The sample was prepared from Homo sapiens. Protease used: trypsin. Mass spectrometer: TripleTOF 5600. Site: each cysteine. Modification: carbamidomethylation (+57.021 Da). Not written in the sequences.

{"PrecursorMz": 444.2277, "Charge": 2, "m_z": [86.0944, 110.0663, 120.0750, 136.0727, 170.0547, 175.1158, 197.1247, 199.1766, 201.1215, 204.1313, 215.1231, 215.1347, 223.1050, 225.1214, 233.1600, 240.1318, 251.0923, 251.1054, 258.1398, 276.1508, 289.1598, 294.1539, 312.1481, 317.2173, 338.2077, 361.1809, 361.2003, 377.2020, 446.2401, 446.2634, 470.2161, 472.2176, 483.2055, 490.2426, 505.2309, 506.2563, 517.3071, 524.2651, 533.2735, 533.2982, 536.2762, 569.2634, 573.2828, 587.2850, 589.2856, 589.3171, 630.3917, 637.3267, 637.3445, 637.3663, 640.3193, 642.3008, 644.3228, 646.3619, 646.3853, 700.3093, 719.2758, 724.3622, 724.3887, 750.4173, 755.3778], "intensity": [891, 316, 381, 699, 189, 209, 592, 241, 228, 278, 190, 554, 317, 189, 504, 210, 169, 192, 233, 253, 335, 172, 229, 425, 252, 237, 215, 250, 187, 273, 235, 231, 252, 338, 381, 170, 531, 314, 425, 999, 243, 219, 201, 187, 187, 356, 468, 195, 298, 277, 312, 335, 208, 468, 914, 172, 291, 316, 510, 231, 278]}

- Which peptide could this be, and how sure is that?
  - YSIFTEK - confident

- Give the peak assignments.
  imm L/I: 86.0944
a2: 223.1050
b2: 251.1054
y2-H2O: 258.1398
y2: 276.1508
y3: 377.2020
y4-H2O: 506.2563
y4: 524.2651
y5: 637.3663
y6: 724.3887